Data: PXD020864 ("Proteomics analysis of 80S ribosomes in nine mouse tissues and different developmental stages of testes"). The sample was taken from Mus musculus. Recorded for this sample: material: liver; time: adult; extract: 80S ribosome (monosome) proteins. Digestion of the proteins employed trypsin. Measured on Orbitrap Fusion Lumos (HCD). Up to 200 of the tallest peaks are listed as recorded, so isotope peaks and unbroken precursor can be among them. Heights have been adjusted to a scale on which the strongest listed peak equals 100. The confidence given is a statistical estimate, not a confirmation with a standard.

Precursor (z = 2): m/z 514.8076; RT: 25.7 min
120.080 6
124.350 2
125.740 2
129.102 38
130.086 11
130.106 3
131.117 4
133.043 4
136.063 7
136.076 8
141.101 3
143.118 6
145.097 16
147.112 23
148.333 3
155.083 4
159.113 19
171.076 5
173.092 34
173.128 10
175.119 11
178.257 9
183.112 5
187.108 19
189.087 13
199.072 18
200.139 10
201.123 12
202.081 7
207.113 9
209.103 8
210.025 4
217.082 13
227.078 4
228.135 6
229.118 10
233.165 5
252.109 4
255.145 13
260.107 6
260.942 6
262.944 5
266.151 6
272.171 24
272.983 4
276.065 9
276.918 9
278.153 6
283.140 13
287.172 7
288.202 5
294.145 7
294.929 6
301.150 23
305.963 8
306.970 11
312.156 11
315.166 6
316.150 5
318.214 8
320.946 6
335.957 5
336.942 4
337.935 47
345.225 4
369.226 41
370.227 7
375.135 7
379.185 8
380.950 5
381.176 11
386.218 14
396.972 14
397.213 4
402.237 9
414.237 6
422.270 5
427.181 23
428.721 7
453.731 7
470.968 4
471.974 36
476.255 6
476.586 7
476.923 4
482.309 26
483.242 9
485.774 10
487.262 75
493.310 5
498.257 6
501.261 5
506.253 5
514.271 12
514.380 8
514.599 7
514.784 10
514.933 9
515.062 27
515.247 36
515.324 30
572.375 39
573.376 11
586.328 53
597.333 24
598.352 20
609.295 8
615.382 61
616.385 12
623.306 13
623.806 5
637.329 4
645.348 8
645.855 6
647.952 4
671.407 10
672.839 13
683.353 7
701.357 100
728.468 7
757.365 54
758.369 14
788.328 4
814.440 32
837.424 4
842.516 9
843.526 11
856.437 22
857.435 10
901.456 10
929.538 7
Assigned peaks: y1 147.112, y2 318.214, y5 615.382, y6 728.468, y7 842.516, y8 929.538, b2 187.108, b3 301.150, b4 414.237, y1-H2O 129.102, y1-NH3 130.086, y5-NH3 598.352, b3-H2O 283.140, b4-NH3 397.213, a2 159.113, y1-H2O isotope 130.106, y5 isotope 616.385
Best hit: VSNLPTVK[+43.0058]K
Confidence: 90%
Error: -1.9 ppm; Explained intensity: 16%; Cleavages seen: 6 of 8; Protein match: Glutathione S-transferase A3 (Gsta3, P30115); Residues: 188-196; Protein's organism: Mus musculus; Stretches of unproven order: P5-V7